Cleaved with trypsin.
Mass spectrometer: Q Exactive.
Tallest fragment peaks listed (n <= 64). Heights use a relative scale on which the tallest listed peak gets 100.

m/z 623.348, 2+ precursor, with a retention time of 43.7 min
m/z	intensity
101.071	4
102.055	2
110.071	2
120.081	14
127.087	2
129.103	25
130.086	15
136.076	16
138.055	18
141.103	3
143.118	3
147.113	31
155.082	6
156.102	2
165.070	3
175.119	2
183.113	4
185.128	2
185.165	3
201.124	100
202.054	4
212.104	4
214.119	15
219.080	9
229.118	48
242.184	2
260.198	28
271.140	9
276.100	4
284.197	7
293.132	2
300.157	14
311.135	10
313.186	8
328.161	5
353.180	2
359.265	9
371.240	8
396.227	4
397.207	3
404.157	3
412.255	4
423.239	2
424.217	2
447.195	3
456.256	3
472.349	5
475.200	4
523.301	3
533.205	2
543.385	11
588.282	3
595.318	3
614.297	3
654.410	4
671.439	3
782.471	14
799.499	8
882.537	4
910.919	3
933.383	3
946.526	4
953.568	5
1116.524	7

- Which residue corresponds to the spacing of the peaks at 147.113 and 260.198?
  Spacing 113.085 -> leucine or isoleucine (L/I), residue mass 113.084.

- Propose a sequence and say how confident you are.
  DLAM[Oxidation]QQALVLK
Conf.: 0.99
Next best: nothing close

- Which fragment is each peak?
  147.113 -> y1 +K, 260.198 -> y2 +L, 359.265 -> y3 +V, 472.349 -> y4 +L, 543.385 -> y5 +A, 671.439 -> y6 +Q, 799.499 -> y7 +Q, 946.526 -> y8 +M[Oxidation], 229.118 -> b2 +DL, 300.157 -> b3 +A, 447.195 -> b4 +M[Oxidation], 129.103 -> y1-H2O, 130.086 -> y1-NH3, 242.184 -> y2-H2O, 654.410 -> y6-NH3, 782.471 -> y7-NH3, 882.537 -> y8-CH4SO, 201.124 -> a2, 185.128 -> int. LA, 219.080 -> int. AM[Oxidation], 276.100 -> int. M[Oxidation]Q, 284.197 -> int. ALV, 313.186 -> int. QAL, 328.161 -> int. QQA, 404.157 -> int. M[Oxidation]QQ, 412.255 -> int. QALV, 475.200 -> int. AM[Oxidation]QQ, 101.071 -> imm Q